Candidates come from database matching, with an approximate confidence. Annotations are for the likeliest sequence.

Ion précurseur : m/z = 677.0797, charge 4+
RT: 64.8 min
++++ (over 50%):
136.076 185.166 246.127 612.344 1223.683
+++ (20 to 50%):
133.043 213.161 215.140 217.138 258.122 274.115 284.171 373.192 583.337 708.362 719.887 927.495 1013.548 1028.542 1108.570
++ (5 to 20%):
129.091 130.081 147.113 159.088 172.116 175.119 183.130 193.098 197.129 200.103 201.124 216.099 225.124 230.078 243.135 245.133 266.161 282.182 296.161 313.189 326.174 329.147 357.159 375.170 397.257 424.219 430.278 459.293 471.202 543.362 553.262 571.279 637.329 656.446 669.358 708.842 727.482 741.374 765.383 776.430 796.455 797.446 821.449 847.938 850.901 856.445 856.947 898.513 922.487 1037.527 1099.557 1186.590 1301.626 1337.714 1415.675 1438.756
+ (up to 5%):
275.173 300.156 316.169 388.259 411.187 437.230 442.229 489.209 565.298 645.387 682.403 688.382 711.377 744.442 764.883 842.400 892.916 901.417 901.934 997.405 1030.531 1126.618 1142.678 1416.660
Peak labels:
147.11,y_1 +K
284.17,y_2 +H
397.26,y_3 +L
583.34,y_4 +W
682.40,y_5 +V
796.46,y_6 +N
927.50,y_7 +M
1028.54,y_8 +T
1099.56,y_9 +A
1186.59,y_10 +S
1301.63,y_11 +D
1415.68,y_12 +N
764.88,y_13^2+ +I
850.90,y_15^2+ +GD
901.42,y_16^2+ +T
243.14,b_2 +EL
442.23,b_4 +AQ
571.28,b_5 +E
741.37,b_7 +LG
266.16,y_2-H2O
842.40,y_15-NH3^2+
892.92,y_16-NH3^2+
225.12,b_2-H2O
296.16,b_3-H2O
424.22,b_4-H2O
553.26,b_5-H2O
215.14,a_2
300.16,internal ELG
313.19,internal LAQ
329.15,internal AQE
437.23,internal WLH
136.08,Y immonium
Assignment: ELAQELGYTGDINDSATMNVWLHK (confidence 0.99)
Modifications: none
Theoretical neutral mass: 2704.2803 Da
Precursor error: +3.5 ppm
Backbone bonds with an ion: 19 of 23
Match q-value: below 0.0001
Observed mass: 2704.290 Da
Stretches of unproven order: E1-L2, A3-Q4, L6-G7, G10-D11

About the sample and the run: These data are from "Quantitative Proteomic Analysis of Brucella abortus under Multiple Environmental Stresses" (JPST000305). The biological source of the sample is Brucella abortus. Conditions of this sample: strain: 104-M; material: cells. Protease: trypsin. Data were collected on Q Exactive.